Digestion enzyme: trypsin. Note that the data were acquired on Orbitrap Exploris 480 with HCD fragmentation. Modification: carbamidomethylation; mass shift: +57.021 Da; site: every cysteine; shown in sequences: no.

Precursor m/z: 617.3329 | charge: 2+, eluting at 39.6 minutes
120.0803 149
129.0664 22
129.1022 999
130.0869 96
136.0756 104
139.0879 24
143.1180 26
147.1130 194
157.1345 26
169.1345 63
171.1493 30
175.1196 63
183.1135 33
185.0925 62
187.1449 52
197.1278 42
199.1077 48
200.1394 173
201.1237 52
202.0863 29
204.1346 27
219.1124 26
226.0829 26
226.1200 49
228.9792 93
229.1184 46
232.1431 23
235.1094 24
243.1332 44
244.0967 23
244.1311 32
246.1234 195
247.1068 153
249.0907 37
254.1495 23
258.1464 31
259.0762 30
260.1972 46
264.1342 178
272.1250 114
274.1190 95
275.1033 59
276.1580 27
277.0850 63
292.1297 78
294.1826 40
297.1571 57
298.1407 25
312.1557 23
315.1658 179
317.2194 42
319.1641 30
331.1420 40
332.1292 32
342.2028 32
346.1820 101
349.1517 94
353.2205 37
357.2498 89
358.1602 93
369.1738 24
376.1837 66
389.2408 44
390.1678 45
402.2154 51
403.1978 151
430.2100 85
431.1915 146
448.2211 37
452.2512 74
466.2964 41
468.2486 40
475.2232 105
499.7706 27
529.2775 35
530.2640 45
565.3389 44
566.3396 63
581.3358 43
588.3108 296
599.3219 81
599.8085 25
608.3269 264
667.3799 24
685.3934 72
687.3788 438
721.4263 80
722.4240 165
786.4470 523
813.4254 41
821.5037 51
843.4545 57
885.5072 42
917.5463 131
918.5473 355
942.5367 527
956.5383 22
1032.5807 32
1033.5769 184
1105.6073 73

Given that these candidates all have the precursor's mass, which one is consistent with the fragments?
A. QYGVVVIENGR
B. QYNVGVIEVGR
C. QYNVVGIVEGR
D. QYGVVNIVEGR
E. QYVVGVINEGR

QYGVVVIENGR, choice A. b and y ions with a match: 13 for A, 5 for B, 5 for C, 10 for D and 9 for E.

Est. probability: 0.99
Peaks accounted for: 136.0756 immonium Y, 175.1196 y(1), 232.1431 y(2), 264.1342 a(2), 274.1190 b(2)-H2O, 275.1033 b(2)-NH3, 292.1297 b(2), 331.1420 b(3)-H2O, 332.1292 b(3)-NH3, 342.2028 internal VIE, 346.1820 y(3), 349.1517 b(3), 430.2100 b(4)-H2O, 431.1915 b(4)-NH3, 448.2211 b(4), 475.2232 y(4), 529.2775 b(5)-H2O, 530.2640 b(5)-NH3, 588.3108 y(5), 608.3269 prec-H2O(2+), 687.3788 y(6), 786.4470 y(7), 885.5072 y(8), 942.5367 y(9), 1105.6073 y(10)